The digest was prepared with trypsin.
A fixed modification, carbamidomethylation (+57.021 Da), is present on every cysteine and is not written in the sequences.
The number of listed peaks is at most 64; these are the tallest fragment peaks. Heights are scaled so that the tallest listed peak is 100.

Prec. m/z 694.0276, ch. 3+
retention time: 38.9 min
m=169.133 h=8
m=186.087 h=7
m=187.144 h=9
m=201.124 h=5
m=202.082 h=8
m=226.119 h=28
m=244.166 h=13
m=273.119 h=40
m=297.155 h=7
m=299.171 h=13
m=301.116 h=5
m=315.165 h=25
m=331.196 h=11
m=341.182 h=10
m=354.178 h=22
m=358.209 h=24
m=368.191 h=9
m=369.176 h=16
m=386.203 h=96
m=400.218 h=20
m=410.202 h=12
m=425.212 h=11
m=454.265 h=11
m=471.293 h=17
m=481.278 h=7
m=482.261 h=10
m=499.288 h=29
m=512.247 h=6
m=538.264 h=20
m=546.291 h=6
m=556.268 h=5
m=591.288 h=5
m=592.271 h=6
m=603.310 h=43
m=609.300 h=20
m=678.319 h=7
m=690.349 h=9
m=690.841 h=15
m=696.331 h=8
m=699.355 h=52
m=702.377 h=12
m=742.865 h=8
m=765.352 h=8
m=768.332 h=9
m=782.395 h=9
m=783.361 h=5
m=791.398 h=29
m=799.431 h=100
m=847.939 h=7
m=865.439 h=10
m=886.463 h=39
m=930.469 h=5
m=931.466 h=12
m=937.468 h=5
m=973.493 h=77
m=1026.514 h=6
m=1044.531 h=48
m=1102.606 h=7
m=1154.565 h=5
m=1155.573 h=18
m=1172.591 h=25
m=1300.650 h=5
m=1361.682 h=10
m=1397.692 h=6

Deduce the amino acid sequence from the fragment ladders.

Since the precursor at m/z 694.0276 has charge 3+, its neutral mass is 2079.061 Da.

y ladder, starting at 19.018 for water plus a proton, read from the C-terminus:
y2 244.166: +225.148 = possibly K + P
y3 331.196: +87.030 = S
y5 546.291: +215.095 = possibly N + T, or Q + S
y6 603.310: +57.019 = G
y7 702.377: +99.067 = V
y8 799.431: +97.054 = P
y9 886.463: +87.032 = S
y10 973.493: +87.030 = S
y11 1044.531: +71.038 = A
y12 1172.591: +128.060 = Q
y13 1300.650: +128.059 = Q
y14 1397.692: +97.042 = P
Remainder from the last y ion to MH+: 682.38 = residues left unassigned

b series, read from the N-terminus, starting from a proton (1.007):
b2 201.124: +200.117 = possibly L/I + S, or T + V
b3 315.165: +114.041 = N
b4 386.203: +71.038 = A
b5 499.288: +113.085 = L/I

b 499.288 plus y 1397.692 differs from the neutral mass plus two protons by 184.10 = possibly P + S

That gives (200.117 Da)NAL(184.10 Da)PQQASSPVG(215.095 Da)S(225.148 Da); these steps do not settle the rest. Mass does not tell L from I, so L stands for either.

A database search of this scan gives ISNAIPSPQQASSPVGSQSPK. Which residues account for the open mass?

200.117 = IS (calculated 200.116)
184.10 = PS (calculated 184.085)
215.095 = SQ (calculated 215.091)
225.148 = PK (calculated 225.148)
Total: 2079.060 Da calculated, 2079.061 Da from the precursor.

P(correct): 99%
Ions assigned:
  799.431 y(8)
  386.203 b(4)
  973.493 y(10)
  699.355 y(14)++
  1044.531 y(11)
  603.310 y(6)
  273.119 internal SNA
  886.463 y(9)
  791.398 y(16)++
  499.288 b(5)
  226.119 internal PQ
  1172.591 y(12)
  315.165 b(3)
  358.209 a(4)
  354.178 internal PQQ
  538.264 internal PSPQQ
  400.218 y(8)++
  609.300 internal PSPQQA
  1155.573 y(12)-NH3
  471.293 a(5)
  369.176 b(4)-NH3
  690.841 y(14)-NH3++
  299.171 internal NAI
  244.166 y(2)
  702.377 y(7)
  410.202 internal PSPQ
  931.466 y(19)-H2O++
  425.212 internal PQQA
  331.196 y(3)
  482.261 b(5)-NH3
  1361.682 b(14)-NH3
  341.182 internal SPVG
  368.191 b(4)-H2O
  690.349 y(14)-H2O++
  202.082 internal SN
  742.865 y(15)++
  186.087 internal NA
  481.278 b(5)-H2O
  297.155 b(3)-H2O
  847.939 y(17)++
  546.291 y(5)
  1397.692 y(14)
  512.247 internal PQQAS
  1026.514 y(11)-H2O
  201.124 b(2)
  1300.650 y(13)